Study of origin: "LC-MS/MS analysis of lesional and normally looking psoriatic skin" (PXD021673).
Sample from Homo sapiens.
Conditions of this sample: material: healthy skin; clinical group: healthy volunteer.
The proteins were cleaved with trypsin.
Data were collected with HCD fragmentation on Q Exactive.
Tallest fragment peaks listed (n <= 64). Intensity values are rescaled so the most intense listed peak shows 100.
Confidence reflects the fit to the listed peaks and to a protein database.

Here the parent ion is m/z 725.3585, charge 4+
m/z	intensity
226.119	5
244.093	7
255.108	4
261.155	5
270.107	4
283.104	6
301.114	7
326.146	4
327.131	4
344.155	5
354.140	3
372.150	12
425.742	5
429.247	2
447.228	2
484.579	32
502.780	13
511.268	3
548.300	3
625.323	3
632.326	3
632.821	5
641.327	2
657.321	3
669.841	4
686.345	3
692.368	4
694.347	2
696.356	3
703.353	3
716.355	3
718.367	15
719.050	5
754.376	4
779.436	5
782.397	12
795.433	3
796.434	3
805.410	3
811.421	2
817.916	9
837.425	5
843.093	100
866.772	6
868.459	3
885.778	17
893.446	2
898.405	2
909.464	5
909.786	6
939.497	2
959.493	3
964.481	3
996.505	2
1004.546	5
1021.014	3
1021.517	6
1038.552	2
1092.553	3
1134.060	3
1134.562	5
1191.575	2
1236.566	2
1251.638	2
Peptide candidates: {"GDAGAP(ox)GERGPP(ox)GLAGAP(ox)GLRGGAGPP(ox)GPEGGK": 0.30}
Labelled peaks: int AGP at 226.119, b(3) at 244.093, y(3) at 261.155, b(4)-H2O at 283.104, b(4) at 301.114, a(5) at 344.155, b(5)-H2O at 354.140, b(5) at 372.150, y(7) at 657.321, y(16)++ at 718.367, y(8) at 754.376, y(18)++ at 782.397, y(27)+++ at 805.410, y(19)++ at 817.916, y(28)+++ at 843.093, y(29)+++ at 866.772, y(30)+++ at 885.778, y(31)+++ at 909.464, y(22)++ at 959.493, y(13)-H2O at 1134.562